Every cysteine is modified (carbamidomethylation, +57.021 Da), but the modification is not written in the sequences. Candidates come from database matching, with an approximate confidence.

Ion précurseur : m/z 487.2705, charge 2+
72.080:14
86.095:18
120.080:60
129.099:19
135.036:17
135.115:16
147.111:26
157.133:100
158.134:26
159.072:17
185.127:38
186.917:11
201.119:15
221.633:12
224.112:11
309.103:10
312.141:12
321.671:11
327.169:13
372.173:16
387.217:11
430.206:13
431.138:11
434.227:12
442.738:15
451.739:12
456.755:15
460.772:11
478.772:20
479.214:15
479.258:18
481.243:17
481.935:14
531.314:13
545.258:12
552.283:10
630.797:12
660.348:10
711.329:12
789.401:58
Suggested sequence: ALEEAEALK
Est. probability: 0.90
Modifications: none; Chemical formula: C42H72N10O16; Calculated mass: 972.5128 Da; Mass error: +14.0 ppm; Matched intensity: 46%; Residues whose order the peaks leave open: A5-L8
Explained peaks: imm. L/I at 86.10; y1 at 147.11; a2 at 157.13; a2 isotope at 158.13; b2 at 185.13; y4-H2O++ at 221.63; y6-H2O++ at 321.67; int(LEE) at 372.17; y8-H2O++ at 442.74; y8++ at 451.74; y5 at 531.31; y6 at 660.35; y7 at 789.40

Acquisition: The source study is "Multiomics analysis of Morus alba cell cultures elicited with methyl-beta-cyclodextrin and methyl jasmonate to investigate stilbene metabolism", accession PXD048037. Taxon: Morus alba. Experimental condition: material: suspension culture cells; extract: total protein, phenol extraction, tryptic digest. Digestion was done with trypsin. The fragmentation method was CID, and the measurements were made on 6550 iFunnel Q-TOF LC/MS.